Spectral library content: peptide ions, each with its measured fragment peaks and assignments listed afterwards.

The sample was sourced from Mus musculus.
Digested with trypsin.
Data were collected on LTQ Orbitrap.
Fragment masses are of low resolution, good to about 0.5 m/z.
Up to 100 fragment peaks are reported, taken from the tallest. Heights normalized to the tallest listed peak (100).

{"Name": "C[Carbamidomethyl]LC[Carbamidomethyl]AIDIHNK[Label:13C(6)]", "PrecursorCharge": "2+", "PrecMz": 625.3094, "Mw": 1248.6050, "mz_values": [616.11, 589.00, 616.88, 607.13, 1036.56, 976.54, 553.58, 517.26, 552.94, 518.84, 611.65, 745.54, 608.08, 983.53, 494.34, 604.39, 987.58, 496.29, 434.15, 581.52, 815.44, 816.58, 888.46, 591.95, 505.12, 613.94, 892.37, 582.47, 516.32, 590.46, 433.30, 274.05, 592.74, 246.11, 982.19, 613.04, 822.57, 547.23, 975.50, 571.24, 686.06, 391.40, 568.13, 575.17, 481.05, 717.46, 979.44, 509.87, 448.28, 603.11, 749.55, 744.40, 601.25, 733.06, 267.16, 991.51, 333.08, 614.67, 548.99, 658.26, 540.31, 715.57, 482.23, 539.19, 1037.34, 689.49, 515.29, 877.61, 609.72, 737.88, 556.43, 1096.43, 404.39, 811.42, 916.30, 806.84, 872.33, 464.79, 594.26, 546.06, 585.62, 480.31, 1104.76, 500.96, 533.46, 974.50, 490.48, 185.22, 369.44, 605.31, 235.27, 524.99, 258.05, 595.54, 742.43, 617.54, 579.96, 427.52, 372.12, 843.61], "intensity_values": [100, 44, 40, 38, 31, 29, 28, 26, 25, 23, 18, 16, 16, 14, 14, 13, 12, 11, 10, 10, 10, 10, 10, 10, 9, 8, 8, 8, 8, 8, 7, 7, 7, 7, 7, 7, 7, 7, 7, 6, 6, 6, 6, 6, 6, 6, 6, 5, 5, 5, 5, 5, 5, 5, 5, 5, 5, 5, 4, 4, 4, 4, 4, 4, 4, 4, 4, 4, 4, 4, 4, 4, 4, 4, 4, 4, 4, 4, 3, 3, 3, 3, 3, 3, 3, 3, 3, 3, 3, 3, 3, 3, 3, 3, 3, 3, 3, 3, 3, 3], "annotation": ["p-H2O^2", "", "", "", "", "y8", "", "y4", "", "", "", "y6", "", "b8", "", "", "", "", "b3", "", "", "", "", "", "b4", "", "", "", "", "", "", "b2", "", "a2", "", "", "", "", "", "", "", "", "", "", "", "", "", "", "", "", "", "", "", "", "y2", "", "", "", "", "", "", "", "", "", "", "", "", "", "", "", "", "", "y3", "", "", "", "", "", "", "", "", "", "", "", "", "", "", "", "", "", "", "", "", "", "", "", "", "", "", ""]}
Confidence in the match: 0.98

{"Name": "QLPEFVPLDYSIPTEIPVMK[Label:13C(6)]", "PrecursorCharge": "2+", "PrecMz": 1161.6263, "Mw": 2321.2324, "mz_values": [1608.77, 1041.07, 920.33, 1609.75, 1061.56, 714.21, 1608.03, 1283.35, 921.28, 480.30, 1403.38, 697.14, 1402.41, 696.27, 1120.51, 1367.47, 1496.69, 1842.58, 598.18, 473.24, 1843.61, 1384.57, 1284.44, 1707.61, 1185.08, 1366.71, 1143.27, 1033.52, 1825.52, 1144.28, 1140.42, 374.09, 1531.77, 715.38, 1358.48, 1092.84, 1145.26, 1385.48, 1496.04, 593.28, 1087.27, 1708.48, 686.27, 974.54, 698.20, 1530.83, 1202.48, 669.16, 1855.47, 1021.33, 1824.34, 1185.92, 956.23, 798.27, 445.32, 1052.29, 1606.54, 1186.65, 975.77, 1216.60, 1039.40, 1088.51, 1398.44, 615.25, 846.33, 1045.89, 1221.79, 1645.80, 1729.57, 1037.57, 1030.87, 1601.42, 1422.26, 1121.56, 1428.72, 1329.45, 1425.06, 1064.02, 1047.40, 1188.51, 1354.11, 1184.06, 1108.73, 1099.68, 1357.30, 1053.17, 489.16, 671.27, 1042.68, 1583.41, 791.48, 799.26, 597.16, 1141.06, 1111.32, 1730.72, 805.18, 1711.13, 1254.35, 681.70], "intensity_values": [100, 58, 54, 42, 23, 22, 15, 15, 14, 13, 11, 11, 11, 10, 10, 9, 9, 8, 8, 8, 7, 7, 6, 6, 5, 5, 5, 5, 5, 5, 4, 4, 4, 4, 4, 4, 4, 4, 4, 3, 3, 3, 3, 3, 3, 3, 3, 3, 3, 3, 3, 3, 3, 3, 3, 3, 2, 2, 2, 2, 2, 2, 2, 2, 2, 2, 2, 2, 2, 2, 2, 2, 2, 2, 2, 2, 2, 2, 2, 2, 2, 2, 2, 2, 2, 2, 2, 2, 2, 2, 2, 2, 2, 2, 2, 2, 2, 2, 2, 2], "annotation": ["y14", "y18^2", "y8", "y14+i", "", "b6", "", "y11", "y8+i", "y4", "b12+i", "b6-NH3", "b12", "b6-H2O", "y10", "", "", "b16", "b5-NH3", "", "b16+i", "b12-H2O", "y11+i", "y15", "", "", "", "y9", "", "", "", "", "", "b6+i", "", "", "", "", "", "y5", "", "y15+i", "a6", "", "b6-NH3+i", "", "b10", "", "", "b9-H2O", "", "", "", "", "", "", "", "", "", "", "b9", "", "y12", "b5", "", "", "", "", "b15", "", "", "", "", "y10+i", "", "", "", "", "", "", "", "", "", "", "", "", "", "", "", "", "", "", "", "", "", "b15+i", "", "", "", ""]}
Confidence in the match: 0.99

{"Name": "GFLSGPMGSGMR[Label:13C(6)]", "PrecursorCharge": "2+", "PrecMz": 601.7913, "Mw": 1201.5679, "mz_values": [592.98, 885.43, 798.45, 741.34, 499.73, 583.80, 580.10, 469.84, 513.35, 938.43, 565.88, 405.25, 590.70, 369.17, 505.59, 318.12, 624.29, 529.48, 557.02, 456.36, 676.88, 799.41, 573.30, 520.75, 273.35, 523.55, 530.66, 578.03, 690.50, 575.33, 579.08, 533.23, 998.62, 516.53, 584.72, 462.14, 672.46, 853.65, 692.89, 374.38, 444.31, 747.23, 665.07, 886.40, 800.60, 545.60, 261.28, 399.89, 528.08, 538.36, 408.06, 213.23, 572.21, 434.30, 567.97, 742.68, 1009.60, 502.44, 544.85, 727.32, 593.95, 819.56, 755.82, 416.24, 470.45, 569.40, 417.22, 555.57, 652.88, 490.50, 436.18, 554.15, 447.07, 816.34, 541.17, 659.43, 450.03, 789.70, 427.02, 834.31, 559.27, 677.64, 205.26, 314.39, 389.37, 457.30, 1106.65, 586.84, 412.34, 1029.43, 204.55, 312.33, 988.78, 1166.14, 432.36, 517.86, 365.54, 495.01, 377.50, 289.75], "intensity_values": [100, 73, 50, 46, 40, 36, 33, 25, 22, 19, 17, 13, 12, 12, 11, 11, 11, 10, 10, 9, 9, 8, 8, 8, 7, 7, 6, 6, 6, 6, 6, 6, 5, 5, 5, 5, 5, 5, 5, 5, 5, 5, 5, 5, 5, 5, 4, 4, 4, 4, 4, 4, 4, 4, 4, 4, 4, 4, 4, 3, 3, 3, 3, 3, 3, 3, 3, 3, 3, 3, 3, 3, 3, 3, 3, 3, 3, 3, 3, 3, 3, 3, 3, 3, 3, 2, 2, 2, 2, 2, 2, 2, 2, 2, 2, 2, 2, 2, 2, 2], "annotation": ["p-H2O^2", "y9", "y8", "y7", "y10^2", "", "", "", "y5", "", "", "b4", "", "y3", "", "b3", "", "", "", "y4", "", "y8+i", "", "", "", "", "", "", "b7", "", "", "", "y10", "", "", "b5", "", "", "", "", "b5-H2O", "b8", "", "y9+i", "", "", "", "", "", "", "", "", "", "", "", "", "", "", "", "", "", "", "", "", "", "", "", "", "", "", "", "", "", "b9-H2O", "", "", "", "", "", "b9", "b6", "", "b2", "", "", "y4+i", "", "", "", "", "", "y2", "", "", "", "", "", "", "", ""]}
Confidence in the match: 0.99

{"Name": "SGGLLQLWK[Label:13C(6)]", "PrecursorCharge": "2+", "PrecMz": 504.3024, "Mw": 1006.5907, "mz_values": [693.59, 495.11, 580.43, 855.44, 339.38, 486.67, 428.26, 669.43, 489.53, 487.50, 495.92, 452.28, 482.05, 493.94, 315.18, 287.33, 468.15, 432.40, 837.32, 492.77, 479.46, 485.90, 473.05, 469.03, 863.38, 556.22, 482.82, 480.72, 201.98, 488.71, 692.50, 651.33, 447.67, 483.65, 623.09, 474.12, 466.85, 838.49, 673.43, 806.53, 459.15, 455.63, 538.29, 153.16, 436.76, 579.42, 470.01, 491.26, 440.49, 458.40, 652.32, 400.22, 410.18, 475.79, 760.47, 539.26, 618.60, 270.17, 431.48, 484.45, 608.45, 382.08, 647.77, 297.13, 471.24, 444.27, 604.04, 827.36, 491.97, 263.32, 427.06, 607.26, 439.65, 582.64, 864.01, 430.34, 613.96, 604.96, 477.69, 624.42, 413.76, 566.57, 563.39, 418.94, 641.06, 452.97, 429.46, 286.66, 454.66, 554.44, 581.35, 338.10, 670.52, 461.04, 674.42, 357.13, 334.04, 619.63, 346.64, 521.06], "intensity_values": [100, 69, 48, 45, 39, 31, 29, 28, 27, 26, 24, 22, 22, 19, 18, 17, 17, 15, 14, 14, 14, 13, 12, 12, 12, 12, 11, 11, 11, 11, 11, 10, 9, 9, 8, 8, 8, 8, 8, 7, 7, 7, 7, 6, 6, 6, 6, 6, 6, 6, 6, 6, 6, 5, 5, 5, 5, 5, 4, 4, 4, 4, 4, 4, 4, 4, 4, 4, 4, 4, 4, 4, 4, 4, 4, 4, 4, 4, 4, 4, 4, 4, 4, 3, 3, 3, 3, 3, 3, 3, 3, 3, 3, 3, 3, 3, 3, 3, 3, 3], "annotation": ["y5", "p-H2O^2", "y4", "b8", "y2", "", "b5", "b7", "", "", "", "y3", "", "", "b4", "", "", "y7^2", "", "", "", "", "", "", "", "b6", "", "", "b3", "", "", "b7-H2O", "", "", "", "", "", "", "", "y6", "", "", "b6-H2O", "y1", "", "", "", "", "", "", "", "", "", "", "", "", "", "", "", "", "", "", "", "b4-H2O", "", "", "", "", "", "", "", "", "", "", "", "", "", "", "", "", "", "", "", "", "", "", "", "", "", "", "y4+i", "", "b7+i", "", "", "", "", "", "", ""]}
Confidence in the match: 0.99

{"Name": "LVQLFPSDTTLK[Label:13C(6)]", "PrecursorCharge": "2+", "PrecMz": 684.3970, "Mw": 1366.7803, "mz_values": [767.33, 914.55, 601.37, 578.31, 641.51, 674.86, 569.69, 675.61, 1027.76, 667.46, 429.24, 454.29, 662.03, 666.54, 341.21, 640.47, 824.46, 1140.64, 825.53, 584.29, 573.45, 569.07, 1139.65, 671.71, 913.63, 1155.79, 502.29, 653.02, 1025.88, 355.11, 542.36, 485.27, 659.87, 1026.94, 639.74, 495.21, 665.64, 670.27, 473.16, 1003.73, 662.85, 651.61, 422.34, 631.23, 610.66, 583.21, 484.63, 468.34, 1141.71, 556.45, 248.18, 622.38, 648.35, 749.44, 826.66, 213.13, 384.33, 653.97, 602.69, 363.12, 227.16, 411.05, 934.01, 369.20, 563.37, 660.79, 644.57, 566.64, 672.56, 1138.74, 677.32, 619.72, 501.18, 503.21, 627.88, 510.15, 288.09, 599.48, 669.08, 764.71, 632.95, 1123.92, 390.49, 593.14, 646.19, 1094.63, 737.32, 536.46, 552.19, 575.88, 480.51, 754.21, 663.51, 526.38, 544.77, 385.29, 432.32, 643.79, 884.63, 242.17], "intensity_values": [100, 42, 39, 22, 20, 20, 17, 15, 15, 14, 13, 12, 11, 11, 10, 10, 10, 9, 9, 8, 7, 7, 6, 5, 5, 5, 4, 4, 4, 4, 4, 4, 4, 3, 3, 3, 3, 3, 3, 3, 3, 3, 3, 3, 3, 3, 3, 2, 2, 2, 2, 2, 2, 2, 2, 2, 2, 2, 2, 2, 2, 2, 2, 2, 2, 2, 2, 2, 2, 2, 2, 2, 2, 2, 2, 2, 2, 2, 2, 2, 2, 2, 2, 2, 2, 2, 2, 2, 2, 1, 1, 1, 1, 1, 1, 1, 1, 1, 1, 1], "annotation": ["y7", "y8", "b5", "y10^2", "", "", "", "", "y9", "", "", "b4", "", "", "b3", "", "", "", "", "b5-NH3", "a5", "", "", "", "", "", "", "", "", "", "", "", "", "", "", "", "", "", "", "", "", "", "", "", "", "", "", "y4", "", "", "y2-H2O", "", "", "y7-H2O", "", "b2", "y7^2", "", "", "", "", "", "", "", "", "", "", "", "", "", "", "", "", "", "", "", "", "", "", "", "", "", "", "", "", "", "", "", "", "", "", "", "", "", "", "", "", "", "", ""]}
Confidence in the match: 0.99